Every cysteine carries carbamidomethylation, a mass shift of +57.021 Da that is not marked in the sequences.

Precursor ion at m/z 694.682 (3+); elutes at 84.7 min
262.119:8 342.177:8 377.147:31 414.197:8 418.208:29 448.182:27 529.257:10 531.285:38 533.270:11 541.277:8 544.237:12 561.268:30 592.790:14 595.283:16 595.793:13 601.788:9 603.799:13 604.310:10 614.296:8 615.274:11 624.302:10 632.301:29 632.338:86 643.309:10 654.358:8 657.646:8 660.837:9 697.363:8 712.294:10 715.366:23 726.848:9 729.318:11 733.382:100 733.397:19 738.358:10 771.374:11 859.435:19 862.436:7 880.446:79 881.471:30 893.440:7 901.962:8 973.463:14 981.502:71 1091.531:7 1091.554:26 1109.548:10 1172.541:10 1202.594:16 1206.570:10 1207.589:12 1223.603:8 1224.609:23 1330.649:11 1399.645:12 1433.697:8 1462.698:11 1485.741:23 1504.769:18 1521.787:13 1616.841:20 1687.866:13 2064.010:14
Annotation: y6 at 733.38, y5 at 632.34, y7 at 880.45, y8 at 981.50, y4 at 531.29, b3 at 377.15, b5 at 561.27, y3 at 418.21, b6 at 632.30, b4 at 448.18, y9-H2O at 1091.55, y6-H2O at 715.37, y14-H2O at 1616.84, b8 at 859.44, b11 at 1202.59, b9 at 973.46, y15-H2O at 1687.87, y10-NH3²⁺ at 603.80, y13 at 1521.79, b5-NH3 at 544.24, b6-NH3 at 615.27, a5 at 533.27, b7-NH3 at 729.32, y9 at 1109.55, a6 at 604.31, y10-NH3 at 1206.57, internal-NLN at 342.18, b2 at 262.12, internal-NDAL at 414.20, b6-H2O at 614.30, y10 at 1223.60, y16-H2O²⁺ at 901.96, b13-NH3 at 1433.70, y7-H2O at 862.44
Sequences that fit: {"FNDALANLNQTFTTLENR": 0.99}
Modifications: none | Chemical formula: C90H140N26O31 | Calculated monoisotopic mass: 2081.0178 Da | Cleavages seen: 13 of 17 | From protein: Internal (Core) protein (A0A6M4B765) | Neutral mass: 2081.024 Da

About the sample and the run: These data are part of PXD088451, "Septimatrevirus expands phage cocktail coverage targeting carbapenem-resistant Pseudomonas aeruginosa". Digestion of the proteins employed trypsin. Data were collected on timsTOF HT.